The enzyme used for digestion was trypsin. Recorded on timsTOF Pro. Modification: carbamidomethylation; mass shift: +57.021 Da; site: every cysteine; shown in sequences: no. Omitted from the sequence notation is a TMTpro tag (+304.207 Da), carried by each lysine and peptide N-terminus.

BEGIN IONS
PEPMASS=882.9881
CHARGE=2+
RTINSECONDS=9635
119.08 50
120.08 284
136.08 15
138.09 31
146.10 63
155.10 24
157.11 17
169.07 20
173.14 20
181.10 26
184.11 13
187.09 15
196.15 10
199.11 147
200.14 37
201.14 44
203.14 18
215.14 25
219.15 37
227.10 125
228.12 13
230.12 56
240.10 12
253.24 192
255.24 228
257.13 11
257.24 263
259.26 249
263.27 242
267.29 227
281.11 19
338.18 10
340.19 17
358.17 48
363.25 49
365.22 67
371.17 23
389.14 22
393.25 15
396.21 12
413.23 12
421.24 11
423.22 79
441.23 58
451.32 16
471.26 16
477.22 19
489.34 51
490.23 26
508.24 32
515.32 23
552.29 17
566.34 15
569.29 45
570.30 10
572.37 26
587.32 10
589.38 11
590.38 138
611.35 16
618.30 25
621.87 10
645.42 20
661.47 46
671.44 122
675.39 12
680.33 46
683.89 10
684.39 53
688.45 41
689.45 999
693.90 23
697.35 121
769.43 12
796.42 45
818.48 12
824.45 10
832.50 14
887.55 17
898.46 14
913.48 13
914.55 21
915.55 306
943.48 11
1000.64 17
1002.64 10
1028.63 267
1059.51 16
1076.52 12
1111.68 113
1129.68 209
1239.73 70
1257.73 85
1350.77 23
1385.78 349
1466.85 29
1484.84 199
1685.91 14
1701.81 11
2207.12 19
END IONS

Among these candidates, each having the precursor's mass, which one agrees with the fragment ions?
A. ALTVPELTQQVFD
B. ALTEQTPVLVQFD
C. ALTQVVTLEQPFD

A, peptide ALTVPELTQQVFD.

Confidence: near certain, 99%
Explained peaks: imm F (120.08), internal-PE-CO (199.11), internal-LT (215.14), internal-PE (227.10), y2 (281.11), internal-PEL (340.19), internal-PELT (441.23), internal-LTQQ (471.26), b2 (489.34), y4-H2O (490.23), y4 (508.24), internal-PELTQ (569.29), b3-H2O (572.37), b3 (590.38), b4-H2O (671.44), b4 (689.45), internal-PELTQQ (697.35), a6 (887.55), b6 (915.55), a7 (1000.64), b7 (1028.63), y9-NH3 (1059.51), y9 (1076.52), b8-H2O (1111.68), b8 (1129.68), b9-H2O (1239.73), b9 (1257.73), b10 (1385.78), b11-H2O (1466.85), b11 (1484.84)